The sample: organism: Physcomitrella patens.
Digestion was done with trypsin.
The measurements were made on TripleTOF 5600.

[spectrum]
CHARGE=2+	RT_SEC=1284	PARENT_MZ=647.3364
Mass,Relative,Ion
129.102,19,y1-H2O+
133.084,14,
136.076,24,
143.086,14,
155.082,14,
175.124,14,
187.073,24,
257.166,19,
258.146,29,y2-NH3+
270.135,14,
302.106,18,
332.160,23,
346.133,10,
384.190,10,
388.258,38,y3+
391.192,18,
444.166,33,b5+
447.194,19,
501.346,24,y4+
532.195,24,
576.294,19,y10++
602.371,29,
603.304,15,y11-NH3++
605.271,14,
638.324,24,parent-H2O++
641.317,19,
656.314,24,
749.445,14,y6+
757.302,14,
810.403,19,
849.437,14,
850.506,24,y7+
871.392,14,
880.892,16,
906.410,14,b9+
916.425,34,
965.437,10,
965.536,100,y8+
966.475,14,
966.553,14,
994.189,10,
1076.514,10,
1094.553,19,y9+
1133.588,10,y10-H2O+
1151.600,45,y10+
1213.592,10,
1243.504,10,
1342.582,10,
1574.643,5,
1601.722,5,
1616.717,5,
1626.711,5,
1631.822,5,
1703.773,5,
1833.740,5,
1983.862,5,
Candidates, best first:
- AAGEDTFTIIQK - 0.99
Modified residues: none | Share of listed intensity explained: 42% | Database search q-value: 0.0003 | Specificity: one end was not made by the enzyme